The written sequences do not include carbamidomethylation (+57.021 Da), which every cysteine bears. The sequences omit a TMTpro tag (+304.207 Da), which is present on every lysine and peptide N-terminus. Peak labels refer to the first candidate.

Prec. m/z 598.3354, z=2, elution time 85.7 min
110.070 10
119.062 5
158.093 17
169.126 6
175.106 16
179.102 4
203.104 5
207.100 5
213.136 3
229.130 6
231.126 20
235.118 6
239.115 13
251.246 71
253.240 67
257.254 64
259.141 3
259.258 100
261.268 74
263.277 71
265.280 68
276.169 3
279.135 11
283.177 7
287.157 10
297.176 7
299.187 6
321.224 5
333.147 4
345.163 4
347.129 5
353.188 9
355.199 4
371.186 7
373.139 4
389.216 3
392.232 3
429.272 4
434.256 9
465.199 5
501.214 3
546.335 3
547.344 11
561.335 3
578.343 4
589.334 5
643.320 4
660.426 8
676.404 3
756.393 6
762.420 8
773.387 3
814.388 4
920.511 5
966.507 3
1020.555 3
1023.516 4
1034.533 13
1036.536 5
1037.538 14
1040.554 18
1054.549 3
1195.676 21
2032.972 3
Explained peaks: 276.169 = y2 +TR | 762.420 = y6 | 434.256 = b1 +E | 547.344 = b2 +L | 660.426 = b3 +L | 920.511 = b5 +ME | 158.093 = y1-NH3 | 259.141 = y2-NH3 | 589.334 = prec-H2O 2+ | 1195.676 = prec
Ranked matches:
#1 ELLMETR (confidence 90%)
Modified residues: only the fixed ones | Chemical formula: C45[13C]7H91N11[15N]2O16S | Mass error: -3.4 ppm | Matched intensity: 10% | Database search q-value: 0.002 | Order taken from the database: M4-E5, T6-R7

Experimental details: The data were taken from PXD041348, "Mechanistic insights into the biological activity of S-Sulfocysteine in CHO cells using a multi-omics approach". organism=Cricetulus griseus. Recorded for this sample: run type: fraction series; strain: CHO-K1 GS; material: cells; extract: tryptic peptides, high pH reversed-phase fraction; fraction: fraction 2. The digesting enzyme was trypsin. The instrument was timsTOF Pro.